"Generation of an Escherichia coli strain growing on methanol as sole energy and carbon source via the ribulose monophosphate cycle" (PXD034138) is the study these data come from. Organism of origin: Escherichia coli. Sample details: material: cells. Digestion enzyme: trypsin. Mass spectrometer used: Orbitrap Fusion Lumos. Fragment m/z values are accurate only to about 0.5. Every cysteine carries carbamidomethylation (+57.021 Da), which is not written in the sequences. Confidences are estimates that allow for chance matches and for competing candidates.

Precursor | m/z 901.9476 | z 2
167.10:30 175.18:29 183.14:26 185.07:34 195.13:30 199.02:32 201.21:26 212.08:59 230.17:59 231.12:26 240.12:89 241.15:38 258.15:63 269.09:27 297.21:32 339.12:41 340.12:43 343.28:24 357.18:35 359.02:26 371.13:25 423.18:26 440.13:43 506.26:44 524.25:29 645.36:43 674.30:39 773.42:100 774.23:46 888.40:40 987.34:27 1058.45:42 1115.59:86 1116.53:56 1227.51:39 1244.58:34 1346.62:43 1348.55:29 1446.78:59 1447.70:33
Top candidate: QEVTTEGGLDVAGQRDK, near certain
Elemental formula: C73H123N23O30; Intensity explained: 55%; Bond coverage: 8 of 16; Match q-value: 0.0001; Protein match: Pyridoxine 5'-phosphate synthase (pdxJ, P0A795); Location: 99-115; Precursor neutral mass: 1801.881 Da
Fragment matches: 230.17 is a2, 240.12 is b2-H2O, 258.15 is b2, 339.12 is b3-H2O, 340.12 is b3-NH3, 357.18 is b3, 440.13 is b4-H2O, 674.30 is y6, 773.42 is y7, 774.23 is y7 M+1, 888.40 is y8, 1058.45 is y10, 1115.59 is y11, 1116.53 is y11 M+1, 1244.58 is y12, 1446.78 is y14, 1447.70 is y14 M+1